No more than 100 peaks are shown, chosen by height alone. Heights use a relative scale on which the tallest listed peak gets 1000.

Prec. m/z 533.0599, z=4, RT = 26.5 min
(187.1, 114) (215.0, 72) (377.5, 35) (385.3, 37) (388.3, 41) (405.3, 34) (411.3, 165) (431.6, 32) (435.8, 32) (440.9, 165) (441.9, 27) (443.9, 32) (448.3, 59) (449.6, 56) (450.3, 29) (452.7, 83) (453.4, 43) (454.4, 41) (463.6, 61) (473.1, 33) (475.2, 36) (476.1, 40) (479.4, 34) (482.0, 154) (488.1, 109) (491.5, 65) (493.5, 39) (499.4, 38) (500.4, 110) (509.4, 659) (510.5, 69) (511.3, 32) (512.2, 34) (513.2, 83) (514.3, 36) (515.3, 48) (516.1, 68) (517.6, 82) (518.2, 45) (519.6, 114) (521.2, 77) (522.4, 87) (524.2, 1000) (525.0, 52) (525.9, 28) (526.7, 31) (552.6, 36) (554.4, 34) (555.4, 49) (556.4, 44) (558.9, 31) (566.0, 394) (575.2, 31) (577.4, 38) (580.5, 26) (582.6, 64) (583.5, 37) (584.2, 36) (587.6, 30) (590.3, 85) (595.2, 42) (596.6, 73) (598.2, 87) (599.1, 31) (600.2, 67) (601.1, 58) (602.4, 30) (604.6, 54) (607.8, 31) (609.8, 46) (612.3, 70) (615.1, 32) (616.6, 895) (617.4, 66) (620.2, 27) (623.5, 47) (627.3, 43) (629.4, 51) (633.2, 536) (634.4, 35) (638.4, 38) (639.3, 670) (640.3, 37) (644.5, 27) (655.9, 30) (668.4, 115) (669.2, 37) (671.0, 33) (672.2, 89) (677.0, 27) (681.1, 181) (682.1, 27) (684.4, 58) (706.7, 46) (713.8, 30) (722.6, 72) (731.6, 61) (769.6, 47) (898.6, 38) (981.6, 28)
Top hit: TIKPLDTETIIESVKKTGR
Confidence: 99%
Close rivals: -
Modified residues: none | Formula: C93H165N25O31 | Precursor error: +0.1 ppm | Explained intensity: 41% | Bonds covered: 7 of 18 | Source protein: Pyruvate dehydrogenase (pdhB, Q4AAL7) | Protein positions: 247-265 | Order taken from the database: T1-I2, K3-D6, E12-R19
Assigned peaks: a2 (187.1), y11^3 (411.3), b8-H2O^2 (440.9), y8^2 (452.7), y13^3 (488.1), b9^2 or y9-H2O^2 (500.4), y9^2 (509.4), y10^2 (566.0), y11^2 (616.6), y17^3 (639.3), b6 (668.4), y12-H2O^2 (672.2), y12^2 (681.1), b7 (769.6), b8 (898.6)

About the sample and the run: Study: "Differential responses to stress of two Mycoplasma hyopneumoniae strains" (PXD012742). Organisms in this study: Mesomycoplasma hyopneumoniae J and Mesomycoplasma hyopneumoniae 7448. Sample conditions: strain: 7448; treatment: control (no stress). The proteins underwent trypsin digestion. Mass spectrometer LTQ Orbitrap Elite, fragmentation CID. Fragment m/z values are accurate only to about 0.5.